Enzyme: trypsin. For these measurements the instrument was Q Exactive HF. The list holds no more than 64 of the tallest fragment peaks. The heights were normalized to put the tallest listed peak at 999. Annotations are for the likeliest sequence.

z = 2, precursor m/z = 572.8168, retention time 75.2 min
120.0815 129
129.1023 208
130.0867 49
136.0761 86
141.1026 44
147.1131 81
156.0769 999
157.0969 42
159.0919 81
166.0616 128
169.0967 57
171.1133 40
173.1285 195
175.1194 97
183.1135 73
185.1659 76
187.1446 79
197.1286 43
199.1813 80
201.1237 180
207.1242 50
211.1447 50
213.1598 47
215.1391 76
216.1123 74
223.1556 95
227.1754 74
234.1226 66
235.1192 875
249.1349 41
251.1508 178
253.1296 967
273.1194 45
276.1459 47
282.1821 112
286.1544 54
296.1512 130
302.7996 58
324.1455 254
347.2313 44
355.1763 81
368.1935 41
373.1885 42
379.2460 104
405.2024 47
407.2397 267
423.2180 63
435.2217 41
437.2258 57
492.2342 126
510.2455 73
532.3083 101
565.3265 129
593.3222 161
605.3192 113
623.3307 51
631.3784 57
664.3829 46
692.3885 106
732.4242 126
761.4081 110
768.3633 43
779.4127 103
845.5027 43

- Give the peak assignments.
  156.0769 y1+ +H, 253.1296 y2+ +P, 157.0969 b2+ +GV, 407.2397 b4+ +IH, 593.3222 b5+ +W, 692.3885 b6+ +V, 779.4127 b7+ +S, 235.1192 y2-H2O+, 761.4081 b7-H2O+, 129.1023 a2+, 379.2460 a4+, 565.3265 a5+, 355.1763 int WVS-H2O, 373.1885 int WVS, 510.2455 int HWVS, 159.0919 W immonium

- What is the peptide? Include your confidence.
  GVIHWVSIPH [99%]

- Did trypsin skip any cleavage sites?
  No site was missed.

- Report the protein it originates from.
  Glutamine--tRNA ligase (glnS, B4EV71, Proteus mirabilis), residues 455 to 464.

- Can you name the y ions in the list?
  y1 and y2.

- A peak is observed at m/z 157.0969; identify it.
  The signal at m/z 157.0969 is annotated b2+: the first 2 residues (GV), charge 1+.